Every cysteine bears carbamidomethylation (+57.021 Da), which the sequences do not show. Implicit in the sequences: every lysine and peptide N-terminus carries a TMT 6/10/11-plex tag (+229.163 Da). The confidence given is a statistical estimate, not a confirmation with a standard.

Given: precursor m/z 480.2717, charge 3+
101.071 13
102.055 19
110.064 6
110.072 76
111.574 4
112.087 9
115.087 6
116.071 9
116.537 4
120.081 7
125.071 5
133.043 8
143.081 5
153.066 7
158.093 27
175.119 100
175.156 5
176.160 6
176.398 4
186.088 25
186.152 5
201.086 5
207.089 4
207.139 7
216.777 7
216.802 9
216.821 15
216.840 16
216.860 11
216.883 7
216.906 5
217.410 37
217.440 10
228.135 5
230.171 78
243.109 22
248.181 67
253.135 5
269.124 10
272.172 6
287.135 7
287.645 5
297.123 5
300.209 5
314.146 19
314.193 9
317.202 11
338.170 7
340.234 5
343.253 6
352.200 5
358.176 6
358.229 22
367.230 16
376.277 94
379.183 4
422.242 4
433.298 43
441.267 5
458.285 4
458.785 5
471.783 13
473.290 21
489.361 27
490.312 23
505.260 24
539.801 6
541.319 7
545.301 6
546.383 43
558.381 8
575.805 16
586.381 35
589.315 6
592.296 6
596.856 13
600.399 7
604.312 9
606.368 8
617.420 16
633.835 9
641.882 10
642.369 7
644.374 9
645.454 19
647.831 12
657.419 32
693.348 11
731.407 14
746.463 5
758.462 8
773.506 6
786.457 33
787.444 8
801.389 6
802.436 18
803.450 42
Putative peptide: GAM[+15.9949]STEQIK
Match probability: 90%
Close rivals: none close
Modified residues: oxidation on M3; Precursor mass error: +2.1 ppm; Intensity explained: 20%; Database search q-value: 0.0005; Taxon: Rattus norvegicus; Precursor neutral mass: 1437.793 Da
Explained peaks: 376.277 [y1] | 230.171 [whole tag] | 489.361 [y2] | 358.229 [b2] | 102.055 [imm. E] | 617.420 [y3] | 101.071 [imm. Q] | 693.348 [b5] | 600.399 [y3-NH3] | 592.296 [b4] | 746.463 [y4] | 441.267 [b3-CH4SO]

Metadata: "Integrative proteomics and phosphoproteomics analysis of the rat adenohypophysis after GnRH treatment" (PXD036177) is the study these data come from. Species: Rattus norvegicus. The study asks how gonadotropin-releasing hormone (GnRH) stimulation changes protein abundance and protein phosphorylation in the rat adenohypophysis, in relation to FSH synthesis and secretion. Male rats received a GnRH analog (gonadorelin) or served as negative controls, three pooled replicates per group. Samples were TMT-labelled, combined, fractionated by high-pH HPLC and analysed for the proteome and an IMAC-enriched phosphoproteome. The sample: material: adenohypophysis; multiplexed conditions: negative control and GnRH (gonadorelin) treated. The enzyme used for digestion was trypsin. The measurements used Q Exactive HF as the mass spectrometer and HCD for fragmentation.